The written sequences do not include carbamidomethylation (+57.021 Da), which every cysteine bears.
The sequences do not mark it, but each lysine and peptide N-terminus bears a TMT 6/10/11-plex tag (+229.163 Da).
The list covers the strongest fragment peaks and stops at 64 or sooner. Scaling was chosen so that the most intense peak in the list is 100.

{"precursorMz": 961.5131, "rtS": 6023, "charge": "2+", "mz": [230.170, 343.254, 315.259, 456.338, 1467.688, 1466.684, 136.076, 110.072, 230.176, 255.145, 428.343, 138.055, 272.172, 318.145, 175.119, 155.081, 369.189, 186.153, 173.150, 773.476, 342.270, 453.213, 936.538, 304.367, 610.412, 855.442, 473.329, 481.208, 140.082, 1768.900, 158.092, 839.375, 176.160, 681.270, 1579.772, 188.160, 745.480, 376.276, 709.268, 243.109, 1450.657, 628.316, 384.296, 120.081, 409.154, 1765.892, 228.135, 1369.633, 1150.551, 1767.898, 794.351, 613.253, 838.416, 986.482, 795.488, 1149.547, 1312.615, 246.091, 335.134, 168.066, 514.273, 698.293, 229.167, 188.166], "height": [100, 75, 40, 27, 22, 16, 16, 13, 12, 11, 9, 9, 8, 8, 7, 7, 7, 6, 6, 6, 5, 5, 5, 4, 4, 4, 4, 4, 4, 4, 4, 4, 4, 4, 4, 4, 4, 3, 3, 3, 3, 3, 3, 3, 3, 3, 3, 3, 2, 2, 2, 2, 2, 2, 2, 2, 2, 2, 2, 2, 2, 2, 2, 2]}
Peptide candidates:
#1 LLPGYYMNLNQNPR (99%)
PTMs: only the fixed ones; Formula: C84[13C]4H137N22[15N]O23S; Monoisotopic mass: 1921.0083 Da; Backbone bonds with an ion: 11 of 13; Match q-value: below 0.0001; Measured neutral mass: 1921.012 Da; Order not shown by the fragments: N8-L9, Q11-N12
Labelled peaks:
| m/z | ion |
|---|---|
| 136.076 | imm. Y |
| 155.081 | int(PG) |
| 158.092 | y_1-NH3 |
| 175.119 | y_1 |
| 228.135 | int(NL) |
| 230.170 | cleaved tag |
| 243.109 | int(NQ) |
| 246.091 | int(MN) |
| 255.145 | y_2-NH3 |
| 272.172 | y_2 |
| 315.259 | a_1 |
| 318.145 | int(PGY) |
| 343.254 | b_1 |
| 369.189 | y_3-NH3 |
| 409.154 | int(YMN) |
| 428.343 | a_2 |
| 456.338 | b_2 |
| 481.208 | int(PGYY) |
| 514.273 | y_4 |
| 610.412 | b_4 |
| 628.316 | y_5 |
| 745.480 | a_5 |
| 773.476 | b_5 |
| 838.416 | y_7-NH3 |
| 855.442 | y_7 |
| 936.538 | b_6 |
| 986.482 | y_8 |
| 1149.547 | y_9 |
| 1150.551 | y_9 13C |
| 1312.615 | y_10 |
| 1369.633 | y_11 |
| 1466.684 | y_12 |
| 1467.688 | y_12 13C |
| 1579.772 | y_13 |

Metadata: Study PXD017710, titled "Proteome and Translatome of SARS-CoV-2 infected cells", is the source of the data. The sample was sourced from Homo sapiens. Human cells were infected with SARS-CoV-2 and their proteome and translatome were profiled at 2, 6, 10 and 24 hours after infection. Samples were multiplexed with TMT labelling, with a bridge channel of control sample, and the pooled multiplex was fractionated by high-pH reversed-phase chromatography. The enzyme used for digestion was trypsin. Precursors were fragmented using HCD; instrument: Q Exactive HF.